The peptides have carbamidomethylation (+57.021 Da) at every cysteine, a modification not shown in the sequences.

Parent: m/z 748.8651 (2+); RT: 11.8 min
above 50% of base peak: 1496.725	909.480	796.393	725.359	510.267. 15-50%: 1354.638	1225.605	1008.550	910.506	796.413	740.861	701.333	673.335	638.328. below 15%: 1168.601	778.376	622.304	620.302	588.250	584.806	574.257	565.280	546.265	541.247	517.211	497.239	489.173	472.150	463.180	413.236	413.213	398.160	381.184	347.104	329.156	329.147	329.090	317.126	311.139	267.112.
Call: AAEGCVLASQPHEK
Reliability: confident, 99%
Calculated monoisotopic mass: 1495.7089 Da
Error: +4.5 ppm
Matched intensity: 77%
Cleavages seen: 10 of 13
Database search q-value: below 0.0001
Taxon: Mus musculus
Observed mass: 1495.716 Da
Order taken from the database: H12-K14
Explained peaks: [(1496.725, "prec"), (796.393, "y7"), (510.267, "y4"), (909.480, "y8"), (725.359, "y6"), (701.333, "b7"), (1008.550, "y9"), (1354.638, "y12"), (1225.605, "y11"), (638.328, "y5"), (673.335, "a7"), (347.104, "internal EGC"), (329.147, "b4"), (489.173, "b5"), (329.090, "internal EGC-H2O"), (267.112, "internal HE"), (413.213, "y3"), (317.126, "internal GCV"), (778.376, "y7-H2O"), (311.139, "b4-H2O"), (588.250, "b6")]

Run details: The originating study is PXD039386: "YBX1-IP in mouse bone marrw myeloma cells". The sample under study is from Mus musculus. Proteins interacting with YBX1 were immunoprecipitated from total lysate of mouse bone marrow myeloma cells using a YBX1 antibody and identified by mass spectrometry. The sample: material: bone marrow myeloma cells; treatment: immunoprecipitation with anti-YBX1 antibody; extract: YBX1 immunoprecipitate, in-gel trypsin digest. Digestion of the proteins employed trypsin. Instrument: Q Exactive HF (fragmentation by CID).